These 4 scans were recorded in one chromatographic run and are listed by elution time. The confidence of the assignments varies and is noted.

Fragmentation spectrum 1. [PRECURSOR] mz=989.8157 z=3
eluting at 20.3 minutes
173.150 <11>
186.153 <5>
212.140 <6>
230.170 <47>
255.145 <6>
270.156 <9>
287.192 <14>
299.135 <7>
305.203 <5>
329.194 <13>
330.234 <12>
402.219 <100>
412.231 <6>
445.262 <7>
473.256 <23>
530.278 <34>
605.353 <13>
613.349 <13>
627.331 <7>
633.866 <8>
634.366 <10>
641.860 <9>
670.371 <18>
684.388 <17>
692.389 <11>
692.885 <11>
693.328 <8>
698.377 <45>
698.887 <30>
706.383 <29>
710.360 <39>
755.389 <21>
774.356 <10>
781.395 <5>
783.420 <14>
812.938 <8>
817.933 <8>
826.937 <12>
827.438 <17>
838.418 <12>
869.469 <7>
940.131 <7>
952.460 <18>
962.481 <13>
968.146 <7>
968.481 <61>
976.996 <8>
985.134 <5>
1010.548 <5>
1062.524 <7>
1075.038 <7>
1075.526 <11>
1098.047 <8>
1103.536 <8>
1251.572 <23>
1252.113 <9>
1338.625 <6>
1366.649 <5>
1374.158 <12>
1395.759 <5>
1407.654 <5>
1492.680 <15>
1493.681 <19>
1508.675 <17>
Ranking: {"(tmt)-GDAGPAGPK(tmt)GEP(ox)GSP(ox)GENGAP(ox)GQM(ox)GPR": "55%", "(tmt)-GDAGPAGP(ox)K(tmt)GEPGSP(ox)GENGAP(ox)GQM(ox)GPR": "10%", "other": "35%"}
Localization is not certain.
Labelled peaks for the leading candidate:
402.219 b2
968.481 parent-CH4SO^3
230.170 intact tag
710.360 y7-CH4SO
530.278 b4
1251.572 y13-CH4SO
473.256 b3
755.389 b7
952.460 y10-CH4SO
1508.675 y16-CH4SO
827.438 b14^2 isotope
287.192 b1
783.420 b13^2
329.194 y3
605.353 b9^2
838.418 y9-CH4SO
826.937 b14^2
774.356 y7
634.366 b10^2 isotope
633.866 b10^2
817.933 b14-H2O^2
299.135 internal P(ox)GQ
445.262 a3
627.331 b5
412.231 y4-CH4SO
255.145 y2-NH3
781.395 y8-CH4SO
1395.759 b11

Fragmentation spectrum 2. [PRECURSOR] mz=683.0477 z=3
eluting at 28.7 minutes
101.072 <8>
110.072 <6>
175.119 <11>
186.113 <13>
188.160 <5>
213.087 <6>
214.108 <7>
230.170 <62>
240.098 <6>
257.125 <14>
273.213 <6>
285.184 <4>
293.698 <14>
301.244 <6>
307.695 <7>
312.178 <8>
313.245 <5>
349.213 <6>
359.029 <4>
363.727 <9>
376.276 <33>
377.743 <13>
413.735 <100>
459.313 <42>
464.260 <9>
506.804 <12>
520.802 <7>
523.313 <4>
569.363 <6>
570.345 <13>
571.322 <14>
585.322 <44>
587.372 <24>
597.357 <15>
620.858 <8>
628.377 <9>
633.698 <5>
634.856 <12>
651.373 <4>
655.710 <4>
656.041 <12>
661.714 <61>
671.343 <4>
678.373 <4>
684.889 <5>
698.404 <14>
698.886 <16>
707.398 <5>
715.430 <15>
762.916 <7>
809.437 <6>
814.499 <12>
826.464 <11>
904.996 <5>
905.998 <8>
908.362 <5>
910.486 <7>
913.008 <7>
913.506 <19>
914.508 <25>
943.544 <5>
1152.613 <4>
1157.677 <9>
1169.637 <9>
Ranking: {"(tmt)-RK(succ)PDTIEVQQM(ox)K(tmt)": "85%", "other": "15%"}
Labelled peaks:
413.735 b4^2
230.170 intact tag
661.714 parent-CH4SO^3
585.322 b7^2
459.313 y2-CH4SO
376.276 y1
587.372 y3-CH4SO
698.886 b9^2
715.430 y4-CH4SO
597.357 b2-NH3
634.856 b8^2
814.499 y5-CH4SO
826.464 b4
1157.677 y8-CH4SO
464.260 b5^2
1169.637 b7
101.072 Imm-Q
307.695 b2^2
762.916 b10^2
520.802 b6^2
910.486 b5-NH3
809.437 b4-NH3
943.544 y6-CH4SO
523.313 y2
1152.613 b7-NH3
651.373 y3

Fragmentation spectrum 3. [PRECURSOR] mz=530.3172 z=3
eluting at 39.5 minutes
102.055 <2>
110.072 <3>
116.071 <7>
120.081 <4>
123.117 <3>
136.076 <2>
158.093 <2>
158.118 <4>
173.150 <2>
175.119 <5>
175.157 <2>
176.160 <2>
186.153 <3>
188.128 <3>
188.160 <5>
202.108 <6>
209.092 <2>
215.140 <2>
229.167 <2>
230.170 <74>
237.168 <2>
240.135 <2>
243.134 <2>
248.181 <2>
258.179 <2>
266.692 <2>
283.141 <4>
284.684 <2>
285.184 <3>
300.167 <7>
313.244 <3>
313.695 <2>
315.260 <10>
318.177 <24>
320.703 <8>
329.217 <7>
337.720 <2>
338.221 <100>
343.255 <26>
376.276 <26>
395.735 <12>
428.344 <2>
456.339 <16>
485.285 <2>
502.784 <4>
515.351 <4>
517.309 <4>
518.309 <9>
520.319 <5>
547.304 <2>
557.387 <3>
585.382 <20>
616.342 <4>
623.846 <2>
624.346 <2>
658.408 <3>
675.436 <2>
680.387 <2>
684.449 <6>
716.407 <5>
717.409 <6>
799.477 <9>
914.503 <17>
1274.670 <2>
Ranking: {"(tmt)-LIEVDDE(me)RK(tmt)": "90%"}
Labelled peaks:
338.221 y3^2
230.170 intact tag
376.276 y1
343.255 b1
585.382 b3
914.503 b6
456.339 b2
395.735 y4^2
315.260 a1
799.477 b5
300.167 internal E(me)R
329.217 y3-H2O^2
684.449 b4
515.351 y2-NH3
502.784 y6^2
557.387 a3
658.408 y3-NH3
624.346 y8^2 isotope
623.846 y8^2
102.055 Imm-E
428.344 a2
675.436 y3
266.692 y2^2
258.179 y2-NH3^2
243.134 internal IE
215.140 internal IE-CO

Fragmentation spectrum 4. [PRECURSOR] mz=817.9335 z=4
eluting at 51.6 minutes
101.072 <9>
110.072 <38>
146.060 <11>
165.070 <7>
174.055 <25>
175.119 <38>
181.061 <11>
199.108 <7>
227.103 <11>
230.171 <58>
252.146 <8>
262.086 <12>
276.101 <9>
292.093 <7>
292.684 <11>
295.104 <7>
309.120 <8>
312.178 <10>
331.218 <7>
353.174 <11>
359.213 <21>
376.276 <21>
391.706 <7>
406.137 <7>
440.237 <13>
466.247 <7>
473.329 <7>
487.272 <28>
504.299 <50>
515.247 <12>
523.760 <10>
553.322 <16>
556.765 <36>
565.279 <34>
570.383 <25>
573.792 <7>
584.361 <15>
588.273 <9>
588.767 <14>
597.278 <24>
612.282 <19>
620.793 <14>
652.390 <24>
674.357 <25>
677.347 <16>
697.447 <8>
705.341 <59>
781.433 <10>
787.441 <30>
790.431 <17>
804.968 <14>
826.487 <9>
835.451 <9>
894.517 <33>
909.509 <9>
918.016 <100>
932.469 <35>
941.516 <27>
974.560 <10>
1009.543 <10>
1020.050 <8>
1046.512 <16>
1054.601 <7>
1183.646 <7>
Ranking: {"(tmt)-EQW(diox)LNNM(ox)QIPEK(tmt)LEDLEVIQHR": "90%"}
Labelled peaks:
918.016 y13^2
705.341 b3
230.171 intact tag
110.072 Imm-H
175.119 y1
932.469 b5
894.517 y7
487.272 b2
941.516 internal PEK(tmt)LED
652.390 y5
359.213 b1
677.347 a3
553.322 y4
1046.512 b6
584.361 internal PEK(tmt)
804.968 y11^2
440.237 y3
262.086 internal NM(ox)
227.103 internal PE
974.560 y14^2
1009.543 y8
312.178 y2
781.433 y6
276.101 internal M(ox)Q
101.072 Imm-Q
909.509 y13-NH3^2
826.487 internal PEK(tmt)LE
697.447 internal IPEK(tmt)
331.218 a1
199.108 internal PE-CO

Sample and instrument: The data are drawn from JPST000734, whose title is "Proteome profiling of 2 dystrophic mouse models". Organism(s): Mus musculus. Sample details: strain: C57BL/6 background; material: tibialis anterior muscle; health: mixed: healthy and Duchenne muscular dystrophy models; time: 16 weeks of age; multiplexed genotypes: wild type, mdx, mdx52 (3 mice each); fraction: IEF fraction 57. Cleaved with trypsin. Spectra were recorded on Q Exactive using HCD fragmentation.